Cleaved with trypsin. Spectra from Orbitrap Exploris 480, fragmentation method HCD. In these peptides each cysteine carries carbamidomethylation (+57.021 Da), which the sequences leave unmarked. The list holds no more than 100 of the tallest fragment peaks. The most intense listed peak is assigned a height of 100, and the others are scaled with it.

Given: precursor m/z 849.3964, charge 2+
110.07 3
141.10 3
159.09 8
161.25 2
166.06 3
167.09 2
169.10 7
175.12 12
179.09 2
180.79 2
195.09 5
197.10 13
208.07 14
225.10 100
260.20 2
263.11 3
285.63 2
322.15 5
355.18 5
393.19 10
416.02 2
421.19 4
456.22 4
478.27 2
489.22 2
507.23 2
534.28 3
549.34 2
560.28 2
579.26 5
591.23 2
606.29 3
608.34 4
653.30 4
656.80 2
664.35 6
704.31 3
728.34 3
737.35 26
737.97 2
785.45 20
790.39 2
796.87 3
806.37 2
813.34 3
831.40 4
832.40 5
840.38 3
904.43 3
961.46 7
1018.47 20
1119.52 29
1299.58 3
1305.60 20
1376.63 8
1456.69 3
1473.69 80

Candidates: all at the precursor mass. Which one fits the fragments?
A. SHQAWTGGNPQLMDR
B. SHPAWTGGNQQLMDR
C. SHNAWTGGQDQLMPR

Option B. b and y ions matched in the spectrum: 6 for A, 17 for B and 4 for C.

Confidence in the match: very strong
Fragment annotation: 110.07 = H immonium, 141.10 = internal-PA-CO, 159.09 = W immonium, 169.10 = internal-PA, 175.12 = y1, 197.10 = a2, 225.10 = b2, 322.15 = b3, 355.18 = internal-PAW, 393.19 = b4, 421.19 = y3, 456.22 = internal-PAWT, 534.28 = y4, 579.26 = b5, 653.30 = y11^2+, 728.34 = y13-H2O^2+, 737.35 = b7, 790.39 = y6, 796.87 = y14-H2O^2+, 840.38 = precursor-H2O^2+, 904.43 = y7, 961.46 = y8, 1018.47 = y9, 1119.52 = y10, 1305.60 = y11, 1376.63 = y12, 1473.69 = y13